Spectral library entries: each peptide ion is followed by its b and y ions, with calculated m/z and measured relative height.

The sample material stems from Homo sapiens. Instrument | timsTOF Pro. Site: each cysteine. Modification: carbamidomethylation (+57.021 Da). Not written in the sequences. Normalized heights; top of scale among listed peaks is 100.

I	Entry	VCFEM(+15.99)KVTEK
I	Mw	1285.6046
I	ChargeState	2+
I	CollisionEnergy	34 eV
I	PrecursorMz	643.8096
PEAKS
[1187.543,40%] "y9"
[1027.513,37%] "y8"
[1011.464,82%] "b8"
[910.416,65%] "b7"
[880.444,80%] "y7"
[751.402,100%] "y6"
[683.253,65%] "b5"
[604.366,87%] "y5"
[536.217,78%] "b4"
[407.175,98%] "b3"
[377.203,97%] "y3"
[276.155,85%] "y2"
$$$$

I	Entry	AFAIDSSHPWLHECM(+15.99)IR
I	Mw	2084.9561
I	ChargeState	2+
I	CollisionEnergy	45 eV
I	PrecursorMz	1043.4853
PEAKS
[1257.587,76%] "y9"
[861.371,12%] "y6"
[829.384,82%] "b8"
[724.312,56%] "y5"
[403.234,36%] "b4"
[290.150,100%] "b3"
$$$$

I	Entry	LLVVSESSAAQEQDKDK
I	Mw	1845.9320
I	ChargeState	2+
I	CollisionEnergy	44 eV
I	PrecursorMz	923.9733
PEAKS
[1700.834,21%] "b16"
[1620.771,10%] "y15"
[1521.703,63%] "y14"
[1422.634,53%] "y13"
[1335.602,36%] "y12"
[1206.560,34%] "y11"
[1119.528,55%] "y10"
[1085.584,35%] "b11"
[1032.496,32%] "y9"
[961.458,43%] "y8"
[890.421,47%] "y7"
[886.488,43%] "b9"
[762.363,48%] "y6"
[641.387,24%] "b6"
[633.320,50%] "y5"
[512.344,22%] "b5"
[505.262,86%] "y4"
[425.312,39%] "b4"
[390.235,42%] "y3"
[326.244,100%] "b3"
[227.175,22%] "b2"
$$$$

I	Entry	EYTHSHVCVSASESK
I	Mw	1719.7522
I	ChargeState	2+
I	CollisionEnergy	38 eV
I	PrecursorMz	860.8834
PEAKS
[1358.579,34%] "b12"
[1190.547,9%] "y11"
[1103.515,9%] "y10"
[966.456,40%] "y9"
[867.388,59%] "y8"
[854.379,56%] "b7"
[755.311,9%] "b6"
[707.357,100%] "y7"
[618.252,55%] "b5"
[608.289,24%] "y6"
[531.220,49%] "b4"
[521.257,48%] "y5"
[450.219,50%] "y4"
[363.187,23%] "y3"
[234.145,49%] "y2"
$$$$